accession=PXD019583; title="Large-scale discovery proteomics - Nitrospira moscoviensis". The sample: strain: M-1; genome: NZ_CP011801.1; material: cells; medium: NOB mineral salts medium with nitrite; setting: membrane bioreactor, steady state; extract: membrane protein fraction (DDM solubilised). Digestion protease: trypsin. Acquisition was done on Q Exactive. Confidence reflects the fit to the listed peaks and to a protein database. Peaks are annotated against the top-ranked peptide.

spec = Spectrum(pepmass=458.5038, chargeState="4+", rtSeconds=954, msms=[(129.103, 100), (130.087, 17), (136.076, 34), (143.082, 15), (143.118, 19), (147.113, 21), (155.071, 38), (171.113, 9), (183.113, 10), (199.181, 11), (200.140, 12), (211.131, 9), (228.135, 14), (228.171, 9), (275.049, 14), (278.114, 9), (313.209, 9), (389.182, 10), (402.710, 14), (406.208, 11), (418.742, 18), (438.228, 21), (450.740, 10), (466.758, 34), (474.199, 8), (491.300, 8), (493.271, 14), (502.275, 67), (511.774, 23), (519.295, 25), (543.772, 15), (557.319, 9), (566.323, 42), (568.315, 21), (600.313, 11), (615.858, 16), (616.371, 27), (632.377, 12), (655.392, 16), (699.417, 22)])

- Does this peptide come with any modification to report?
  Yes, specifically oxidation on M10.

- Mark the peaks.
  147.113 y1+ +K | 616.371 y5+ | 450.740 y7++ +HM(ox) | 543.772 y9++ +GE | 600.313 y10++ +I | 406.208 b3+ +KYN | 519.295 b4+ +L | 632.377 b5+ +L | 129.103 y1-H2O+ | 130.087 y1-NH3+ | 200.140 y3-NH3++ | 699.417 y6-CH4SO+ | 418.742 y7-CH4SO++ | 511.774 y9-CH4SO++ | 568.315 y10-CH4SO++ | 389.182 b3-NH3+ | 491.300 a4+ | 136.076 imm(Y)

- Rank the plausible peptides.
  KYNLLIGEHM(ox)AERIK
Confidence in the match: 99%